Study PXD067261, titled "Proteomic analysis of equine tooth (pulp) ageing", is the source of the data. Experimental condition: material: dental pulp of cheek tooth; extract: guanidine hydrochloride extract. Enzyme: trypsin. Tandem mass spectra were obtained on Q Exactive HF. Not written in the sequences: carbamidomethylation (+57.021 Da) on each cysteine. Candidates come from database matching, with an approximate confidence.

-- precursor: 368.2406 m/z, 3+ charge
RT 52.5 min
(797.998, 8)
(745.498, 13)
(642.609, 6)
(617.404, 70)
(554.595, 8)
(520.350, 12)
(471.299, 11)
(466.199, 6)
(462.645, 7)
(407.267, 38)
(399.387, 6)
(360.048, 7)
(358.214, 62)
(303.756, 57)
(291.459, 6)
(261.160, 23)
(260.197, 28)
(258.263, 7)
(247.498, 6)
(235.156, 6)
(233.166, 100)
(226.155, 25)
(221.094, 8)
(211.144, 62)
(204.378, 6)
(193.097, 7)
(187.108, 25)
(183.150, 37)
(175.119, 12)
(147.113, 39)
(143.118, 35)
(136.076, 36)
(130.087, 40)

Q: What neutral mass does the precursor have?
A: That works out to 1101.700 Da: (m/z − 1.00728) × 3.

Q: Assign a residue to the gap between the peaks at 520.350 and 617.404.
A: A gap of 97.054 fits proline (P), residue mass 97.053.

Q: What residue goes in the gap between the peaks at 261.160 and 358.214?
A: The match is proline (P): gap 97.054, residue mass 97.053.

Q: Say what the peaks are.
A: 130.087: y1-NH3 | 147.113: y1 | 183.150: int LP-CO | 211.144: int LP | 226.155: int PK | 233.166: a2 | 260.197: y2 | 261.160: b2 | 358.214: b3 | 407.267: y3 | 471.299: int PLFL | 520.350: y4 | 617.404: y5 | 745.498: y6

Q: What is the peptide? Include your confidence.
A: FLPKPLFLK
Conf.: confident

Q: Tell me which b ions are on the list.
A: b2 and b3.

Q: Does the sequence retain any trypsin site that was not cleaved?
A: Missed sites: 0.